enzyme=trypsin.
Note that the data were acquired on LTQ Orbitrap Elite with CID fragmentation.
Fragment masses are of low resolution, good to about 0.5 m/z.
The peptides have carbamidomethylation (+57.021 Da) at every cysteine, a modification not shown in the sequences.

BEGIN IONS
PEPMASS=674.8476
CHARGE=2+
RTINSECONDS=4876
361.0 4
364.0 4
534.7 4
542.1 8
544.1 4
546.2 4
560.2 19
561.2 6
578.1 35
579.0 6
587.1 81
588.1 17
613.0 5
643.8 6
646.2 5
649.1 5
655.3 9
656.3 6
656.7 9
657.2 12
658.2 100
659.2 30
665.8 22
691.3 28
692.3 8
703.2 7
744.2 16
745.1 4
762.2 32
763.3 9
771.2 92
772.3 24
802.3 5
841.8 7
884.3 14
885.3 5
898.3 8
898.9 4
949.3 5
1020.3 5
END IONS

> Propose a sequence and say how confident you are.
1. FDTTLIAPEWR - almost certain

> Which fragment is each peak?
- 361.0: y2
- 364.0: b3
- 560.2: b5-H2O
- 561.2: b5-H2O M+1
- 578.1: b5
- 579.0: b5 M+1
- 587.1: y4
- 588.1: y4 M+1
- 658.2: y5
- 659.2: y5 M+1
- 665.8: parent-H2O²⁺
- 691.3: b6
- 692.3: b6 M+1
- 744.2: b7-H2O
- 745.1: b7-H2O M+1
- 762.2: b7
- 763.3: b7 M+1
- 771.2: y6
- 772.3: y6 M+1
- 884.3: y7
- 885.3: y7 M+1